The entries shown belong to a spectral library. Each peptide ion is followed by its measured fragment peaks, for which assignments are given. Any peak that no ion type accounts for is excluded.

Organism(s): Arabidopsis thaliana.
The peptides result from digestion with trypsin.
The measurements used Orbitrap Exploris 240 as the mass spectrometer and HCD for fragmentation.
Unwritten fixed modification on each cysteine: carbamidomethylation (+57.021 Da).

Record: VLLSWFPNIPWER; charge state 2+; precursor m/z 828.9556
pic 120.081 / 10000 immonium F
pic 159.092 / 3719 immonium W
pic 175.120 / 2092 y1
pic 185.166 / 3236 a2
pic 200.141 / 453 internal NI-28
pic 201.125 / 998 internal LS
pic 212.103 / 450 internal PN
pic 213.161 / 4019 b2
pic 217.135 / 776 internal FP-28
pic 228.135 / 642 internal NI
pic 245.130 / 1018 internal FP
pic 274.119 / 641 internal SW
pic 326.241 / 502 b3
pic 395.265 / 462 b4-18
pic 587.298 / 1952 y4
pic 911.476 / 7364 y7
pic 957.508 / 557 b8
pic 1058.543 / 4504 y8
pic 1244.630 / 1882 y9
pic 1331.653 / 2320 y10
pic 1444.744 / 953 y11
Reliability: 99%